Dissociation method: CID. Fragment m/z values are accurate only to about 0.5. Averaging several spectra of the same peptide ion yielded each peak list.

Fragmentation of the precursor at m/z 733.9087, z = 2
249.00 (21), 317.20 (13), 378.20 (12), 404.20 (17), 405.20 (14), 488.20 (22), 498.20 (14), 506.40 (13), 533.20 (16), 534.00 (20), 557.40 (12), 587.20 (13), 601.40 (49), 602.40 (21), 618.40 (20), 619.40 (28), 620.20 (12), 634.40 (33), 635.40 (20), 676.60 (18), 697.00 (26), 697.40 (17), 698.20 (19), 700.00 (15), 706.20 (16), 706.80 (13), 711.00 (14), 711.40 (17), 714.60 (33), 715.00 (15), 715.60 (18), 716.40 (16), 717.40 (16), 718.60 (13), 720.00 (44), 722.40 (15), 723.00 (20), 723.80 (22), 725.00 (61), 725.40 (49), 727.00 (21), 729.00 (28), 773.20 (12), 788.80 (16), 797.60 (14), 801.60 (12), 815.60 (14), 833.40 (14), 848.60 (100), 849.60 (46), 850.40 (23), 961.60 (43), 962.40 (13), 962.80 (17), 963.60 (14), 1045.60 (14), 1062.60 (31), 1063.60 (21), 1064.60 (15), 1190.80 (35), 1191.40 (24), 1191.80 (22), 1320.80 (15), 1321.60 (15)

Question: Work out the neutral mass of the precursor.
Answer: The neutral mass is 1465.803 Da, from (m/z − 1.00728) × 2.

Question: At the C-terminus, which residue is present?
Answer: That is lysine (K).

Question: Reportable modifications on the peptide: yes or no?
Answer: No.

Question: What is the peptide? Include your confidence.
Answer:
1) LYGATIITTESGLK: very strong, 99%

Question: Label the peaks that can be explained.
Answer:
ion	m/z
y3	317.20
y4	404.20
y5	533.20
y6	634.40
y8	848.60
y9	961.60
y10	1062.60
y12	1190.80
b5	506.40
b6	619.40
b8	833.40
b13	1320.80
b5-H2O	488.20
b6-H2O	601.40
b8-H2O	815.60
b10-H2O or y10-NH3	1045.60
precursor-H2O++	725.00
b6-H2O M+1	602.40
y8 M+1	849.60
y9 M+1	962.40

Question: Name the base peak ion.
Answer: m/z 848.60 is due to y8, that is, the last 8 residues (ITTESGLK), charge 1+.

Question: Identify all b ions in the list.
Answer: b5, b6, b8 and b13.

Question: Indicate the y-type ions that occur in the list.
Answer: y3, y4, y5, y6, y8, y9, y10 and y12.

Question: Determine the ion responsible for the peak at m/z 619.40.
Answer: m/z 619.40 is due to b6, that is, the first 6 residues (LYGATI), charge 1+.